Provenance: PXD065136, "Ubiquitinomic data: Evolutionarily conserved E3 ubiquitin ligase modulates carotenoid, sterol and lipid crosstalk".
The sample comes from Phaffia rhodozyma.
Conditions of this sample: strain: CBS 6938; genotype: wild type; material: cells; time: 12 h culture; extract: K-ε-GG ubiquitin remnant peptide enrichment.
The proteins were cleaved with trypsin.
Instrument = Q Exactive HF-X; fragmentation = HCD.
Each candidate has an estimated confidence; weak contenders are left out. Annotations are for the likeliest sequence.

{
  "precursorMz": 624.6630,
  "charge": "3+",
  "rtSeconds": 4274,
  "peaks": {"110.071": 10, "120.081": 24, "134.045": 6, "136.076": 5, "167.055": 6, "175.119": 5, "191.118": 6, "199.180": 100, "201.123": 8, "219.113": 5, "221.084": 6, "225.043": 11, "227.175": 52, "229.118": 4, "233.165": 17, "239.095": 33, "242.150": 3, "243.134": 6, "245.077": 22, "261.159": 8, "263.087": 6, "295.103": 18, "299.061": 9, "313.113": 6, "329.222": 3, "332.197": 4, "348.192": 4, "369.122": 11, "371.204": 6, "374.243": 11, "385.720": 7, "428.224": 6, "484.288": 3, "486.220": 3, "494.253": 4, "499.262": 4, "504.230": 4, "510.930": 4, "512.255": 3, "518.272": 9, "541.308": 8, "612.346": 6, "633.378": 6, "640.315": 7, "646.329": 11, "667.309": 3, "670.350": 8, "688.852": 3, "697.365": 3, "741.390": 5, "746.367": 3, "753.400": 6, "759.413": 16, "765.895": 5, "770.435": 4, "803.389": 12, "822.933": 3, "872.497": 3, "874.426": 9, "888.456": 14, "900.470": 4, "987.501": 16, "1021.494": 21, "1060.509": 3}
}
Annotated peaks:
175.119	y1 +R
633.378	y5
770.435	y6 +H
385.720	y6++
697.365	y11++
765.895	y12++ +H
510.930	y12+++
229.118	b2 +DI
753.400	y6-NH3
688.852	y11-NH3++
201.123	a2
110.071	immonium H
Candidate: DILHQC[+57.0215]VVHHMTLLR
Reliability: 90%
Also possible: n/a
Mods: carbamidomethylation on C6
Theoretical neutral mass: 1870.9658 Da
Error: +0.7 ppm
Intensity explained: 10%
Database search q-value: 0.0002
From protein: Large ribosomal subunit protein uL4m (A0A0F7SL10)
Position in protein: 113-127
Neutral mass: 1870.967 Da
Residues whose order the peaks leave open: D1-I2, Q5-H9, M11-L14